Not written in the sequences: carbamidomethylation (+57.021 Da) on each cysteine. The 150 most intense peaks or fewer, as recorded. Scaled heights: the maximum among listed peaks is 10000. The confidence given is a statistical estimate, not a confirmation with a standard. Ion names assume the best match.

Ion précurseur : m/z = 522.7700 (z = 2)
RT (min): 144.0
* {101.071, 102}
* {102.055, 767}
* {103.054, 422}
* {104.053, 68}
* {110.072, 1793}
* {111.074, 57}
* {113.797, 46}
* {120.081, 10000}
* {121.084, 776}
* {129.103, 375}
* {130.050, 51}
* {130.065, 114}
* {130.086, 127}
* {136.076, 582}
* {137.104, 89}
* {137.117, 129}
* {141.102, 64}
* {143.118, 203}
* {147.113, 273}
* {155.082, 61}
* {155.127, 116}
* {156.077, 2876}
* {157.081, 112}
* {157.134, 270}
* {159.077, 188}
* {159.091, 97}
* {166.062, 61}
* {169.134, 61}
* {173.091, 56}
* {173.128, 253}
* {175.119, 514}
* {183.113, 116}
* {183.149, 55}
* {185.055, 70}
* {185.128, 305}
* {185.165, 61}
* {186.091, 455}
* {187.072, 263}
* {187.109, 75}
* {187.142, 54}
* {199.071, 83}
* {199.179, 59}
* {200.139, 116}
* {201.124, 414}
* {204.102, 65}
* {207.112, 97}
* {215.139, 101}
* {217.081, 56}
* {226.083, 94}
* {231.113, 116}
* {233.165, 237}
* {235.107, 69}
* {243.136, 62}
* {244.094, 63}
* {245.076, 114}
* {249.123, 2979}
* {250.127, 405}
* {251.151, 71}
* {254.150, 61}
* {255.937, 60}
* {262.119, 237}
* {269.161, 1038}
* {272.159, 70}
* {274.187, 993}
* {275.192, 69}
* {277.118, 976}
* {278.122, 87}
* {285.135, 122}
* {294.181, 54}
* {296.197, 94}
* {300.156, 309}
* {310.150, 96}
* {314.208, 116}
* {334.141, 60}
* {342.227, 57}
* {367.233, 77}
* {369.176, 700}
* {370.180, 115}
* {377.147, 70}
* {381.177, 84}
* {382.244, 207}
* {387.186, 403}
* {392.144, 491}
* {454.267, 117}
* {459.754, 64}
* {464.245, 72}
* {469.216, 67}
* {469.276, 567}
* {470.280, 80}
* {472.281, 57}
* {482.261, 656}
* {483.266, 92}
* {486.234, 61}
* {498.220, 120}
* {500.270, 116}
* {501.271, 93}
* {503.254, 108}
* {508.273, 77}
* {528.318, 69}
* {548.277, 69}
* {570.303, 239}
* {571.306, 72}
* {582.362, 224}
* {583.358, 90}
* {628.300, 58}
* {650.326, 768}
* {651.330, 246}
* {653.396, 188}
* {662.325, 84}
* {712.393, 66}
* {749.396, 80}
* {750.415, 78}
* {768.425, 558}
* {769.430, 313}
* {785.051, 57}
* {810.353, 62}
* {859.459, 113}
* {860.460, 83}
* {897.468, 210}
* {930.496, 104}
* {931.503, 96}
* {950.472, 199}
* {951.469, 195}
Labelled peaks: 102.055 is imm. E; 110.072 is imm. H; 111.074 is imm. H isotope; 120.081 is imm. F; 121.084 is imm. F isotope; 156.077 is y1; 157.081 is y1 isotope; 157.134 is AL-CO internal; 159.077 is DA-CO internal; 173.128 is LS-CO internal; 183.113 is LS-H2O internal; 185.128 is AL internal; 187.072 is DA internal; 201.124 is LS internal; 217.081 is ED-CO internal; 245.076 is ED internal; 249.123 is a2; 250.127 is a2 isotope; 251.151 is y2-H2O; 254.150 is ALS-H2O internal; 269.161 is y2; 272.159 is ALS internal; 277.118 is b2; 278.122 is b2 isotope; 296.197 is LSL-H2O internal; 300.156 is DAL internal; 314.208 is LSL internal; 382.244 is y3; 387.186 is DALS internal; 392.144 is b3; 469.276 is y4; 470.280 is y4 isotope; 582.362 is y5; 653.396 is y6; 750.415 is y7-H2O; 768.425 is y7; 769.430 is y7 isotope; 897.468 is y8
Candidates, best first:
1) FEDALSLIH [secure]
PTMs: none
Elemental formula: C48H73N11O15
Precursor mass error: -3.2 ppm
Share of listed intensity explained: 69%
Bonds covered: 8 of 8
Residues the ladder does not order: none

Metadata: Sampled organism(s): Homo sapiens. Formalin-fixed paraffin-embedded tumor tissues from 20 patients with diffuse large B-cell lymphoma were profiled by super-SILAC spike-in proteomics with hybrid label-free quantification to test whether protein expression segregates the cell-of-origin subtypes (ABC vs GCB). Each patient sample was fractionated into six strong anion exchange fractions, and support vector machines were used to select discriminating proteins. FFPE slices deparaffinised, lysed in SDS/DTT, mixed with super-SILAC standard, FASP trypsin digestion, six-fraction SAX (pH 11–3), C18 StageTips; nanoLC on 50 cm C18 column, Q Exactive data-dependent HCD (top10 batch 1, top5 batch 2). Recorded for this sample: material: formalin-fixed paraffin-embedded tumor tissue; clinical group: diffuse large B-cell lymphoma; mixed: patient tumor and super-SILAC cell line standard; extract: tryptic peptides, strong anion exchange fractionation. Fragmentation technique: HCD.